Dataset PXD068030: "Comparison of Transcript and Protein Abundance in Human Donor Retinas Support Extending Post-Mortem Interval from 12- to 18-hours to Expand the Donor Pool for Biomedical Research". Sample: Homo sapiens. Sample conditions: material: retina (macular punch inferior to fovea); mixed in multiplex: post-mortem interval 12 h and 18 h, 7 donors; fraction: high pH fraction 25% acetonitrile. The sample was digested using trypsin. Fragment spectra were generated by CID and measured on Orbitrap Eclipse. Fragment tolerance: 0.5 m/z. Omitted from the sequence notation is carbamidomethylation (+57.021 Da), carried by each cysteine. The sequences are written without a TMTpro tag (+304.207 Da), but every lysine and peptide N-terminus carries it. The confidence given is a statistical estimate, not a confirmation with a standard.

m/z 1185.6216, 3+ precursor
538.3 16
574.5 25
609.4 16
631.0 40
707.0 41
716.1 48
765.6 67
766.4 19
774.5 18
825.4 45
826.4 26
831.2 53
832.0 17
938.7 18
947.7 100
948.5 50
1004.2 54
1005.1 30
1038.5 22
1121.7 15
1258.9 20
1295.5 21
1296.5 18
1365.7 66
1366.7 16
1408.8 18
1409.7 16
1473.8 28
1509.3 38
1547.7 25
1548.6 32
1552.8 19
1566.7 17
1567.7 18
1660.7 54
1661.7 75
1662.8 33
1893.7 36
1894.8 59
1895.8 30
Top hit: EHEYLGNLSTVLPTEGTLQ[Deamidated]ENVSEASK (50%); or EHEYLGNLSTVLPTEGTLQEN[Deamidated]VSEASK (20%); or EHEYLGN[Deamidated]LSTVLPTEGTLQENVSEASK (5%); or something else (25%)
Too few site-determining ions to place the modification firmly.
Labelled peaks for the leading candidate: y15^2 at 947.7, b22^2 at 1365.7, y15 at 1894.8, y16^2 at 1004.2, b12 at 1660.7, b12^2 at 831.2, y5 at 825.4, b8^2 at 631.0, b25^2 at 1509.3, y15 isotope at 1895.8, b24^2 at 1473.8, y5 isotope at 826.4, b7^2 at 574.5, b11 at 1547.7, y7 at 1038.5, b20^2 at 1258.9, b26^2 at 1552.8, y9 at 1296.5, b11^2 at 774.5, y12 at 1567.7, y3 at 609.4, y2 at 538.3